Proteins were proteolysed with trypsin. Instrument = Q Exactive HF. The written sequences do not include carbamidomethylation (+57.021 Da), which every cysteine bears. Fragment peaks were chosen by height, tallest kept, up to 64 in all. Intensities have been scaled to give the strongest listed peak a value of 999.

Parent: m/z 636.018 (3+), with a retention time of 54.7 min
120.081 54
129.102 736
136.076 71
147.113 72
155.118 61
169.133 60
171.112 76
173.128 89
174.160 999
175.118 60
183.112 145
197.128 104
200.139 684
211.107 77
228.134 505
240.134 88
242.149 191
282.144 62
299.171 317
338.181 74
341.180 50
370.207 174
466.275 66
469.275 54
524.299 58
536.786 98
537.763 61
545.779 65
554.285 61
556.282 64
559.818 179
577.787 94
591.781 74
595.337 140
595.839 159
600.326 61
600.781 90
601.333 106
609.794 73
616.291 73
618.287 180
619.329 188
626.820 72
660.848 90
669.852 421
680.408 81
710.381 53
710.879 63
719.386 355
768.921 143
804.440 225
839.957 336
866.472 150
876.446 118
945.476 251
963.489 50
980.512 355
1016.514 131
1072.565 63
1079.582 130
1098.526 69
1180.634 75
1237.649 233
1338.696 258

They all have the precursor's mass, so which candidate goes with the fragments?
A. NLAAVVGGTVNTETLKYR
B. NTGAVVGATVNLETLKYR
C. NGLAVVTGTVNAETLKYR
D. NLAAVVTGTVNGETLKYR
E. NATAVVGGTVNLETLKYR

D
The number of matched b and y ions is 15 for A, 5 for B, 5 for C, 20 for D and 5 for E.

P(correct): 99%
Matched peaks: 136.076: immonium Y, 171.112: AV internal, 175.118: y1, 200.139: a2, 211.107: b2-NH3, 228.134: b2, 242.149: AAV internal, 282.144: b3-NH3, 299.171: b3, 338.181: y2, 370.207: b4, 466.275: y3, 469.275: b5, 619.329: y11++, 660.848: y12-H2O++, 669.852: y12++, 680.408: y5, 710.381: y13-H2O++, 710.879: y13-NH3++, 719.386: y13++, 768.921: y14++, 804.440: y15++, 839.957: y16++, 866.472: y7, 963.489: y8-NH3, 980.512: y8, 1079.582: y9, 1180.634: y10, 1237.649: y11, 1338.696: y12